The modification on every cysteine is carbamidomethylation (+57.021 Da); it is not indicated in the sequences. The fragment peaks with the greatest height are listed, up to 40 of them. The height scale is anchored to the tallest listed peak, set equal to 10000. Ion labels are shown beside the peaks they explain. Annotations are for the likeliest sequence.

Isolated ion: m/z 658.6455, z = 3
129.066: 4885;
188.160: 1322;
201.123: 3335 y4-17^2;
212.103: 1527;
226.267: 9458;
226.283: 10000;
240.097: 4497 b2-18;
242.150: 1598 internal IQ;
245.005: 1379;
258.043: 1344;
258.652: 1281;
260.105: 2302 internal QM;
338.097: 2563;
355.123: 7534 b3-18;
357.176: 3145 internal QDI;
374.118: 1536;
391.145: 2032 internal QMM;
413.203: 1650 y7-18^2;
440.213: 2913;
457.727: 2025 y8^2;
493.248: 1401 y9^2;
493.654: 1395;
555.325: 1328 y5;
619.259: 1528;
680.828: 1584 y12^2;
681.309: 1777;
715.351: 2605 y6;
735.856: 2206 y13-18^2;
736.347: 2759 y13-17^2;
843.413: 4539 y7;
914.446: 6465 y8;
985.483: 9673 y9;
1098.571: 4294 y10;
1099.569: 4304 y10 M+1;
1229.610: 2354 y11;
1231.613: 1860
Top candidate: EQDIQMMLAAQCHLGTK
Match confidence: 0.99
Could also be: none
Intensity explained: 62%
Backbone bonds with an ion: 8 of 16
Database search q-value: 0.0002
Source protein: Small ribosomal subunit protein uS2 (CHLREDRAFT_126059, A8IB25)
Protein positions: 7-23
Observed mass: 1972.915 Da
Order not shown by the fragments: E1-Q5, H13-K17

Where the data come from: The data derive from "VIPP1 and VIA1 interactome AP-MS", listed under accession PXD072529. The study covers Synechocystis sp. PCC 6803 and Chlamydomonas reinhardtii. Recorded for this sample: extract: co-immunoprecipitation eluate, in-gel trypsin digest. Proteolysis was carried out with trypsin. Precursors were fragmented using HCD.